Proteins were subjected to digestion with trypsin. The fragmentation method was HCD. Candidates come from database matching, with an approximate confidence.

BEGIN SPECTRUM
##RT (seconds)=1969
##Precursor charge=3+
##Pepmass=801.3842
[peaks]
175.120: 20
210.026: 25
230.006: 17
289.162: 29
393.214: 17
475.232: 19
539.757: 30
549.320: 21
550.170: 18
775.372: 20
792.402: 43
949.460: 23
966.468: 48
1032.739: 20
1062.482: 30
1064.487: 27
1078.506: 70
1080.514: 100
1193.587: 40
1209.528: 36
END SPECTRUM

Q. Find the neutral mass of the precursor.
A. Take the m/z, subtract 1.00728, multiply what remains by 3, and you get 2401.131 Da.

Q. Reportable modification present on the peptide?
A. None to report.

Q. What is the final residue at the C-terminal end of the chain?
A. Arginine (R)

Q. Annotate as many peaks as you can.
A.
- y1, 175.120
- y2, 289.162
- y4, 549.320
- y6, 792.402
- y8, 966.468
- y9, 1080.514
- y10, 1193.587
- b3, 393.214
- b8, 949.460
- b8(2+), 475.232
- b9, 1078.506
- b9(2+), 539.757
- b10, 1209.528
- y6-NH3, 775.372
- y9-H2O, 1062.482

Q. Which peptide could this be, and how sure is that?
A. KYTAEEINEMINSSNEFINR
Conf.: 99%

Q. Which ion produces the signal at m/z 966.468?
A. The ion at m/z 966.468 is y8, corresponding to the last 8 residues (SSNEFINR), charge 1+.

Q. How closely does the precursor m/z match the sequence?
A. The theoretical value, m/z 801.3813, yields a relative error of +3.7 ppm.

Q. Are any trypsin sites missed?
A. n = 1; after K1.

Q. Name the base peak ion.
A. Peak at m/z 1080.514, assigned y9: the last 9 residues (NSSNEFINR), charge 1+.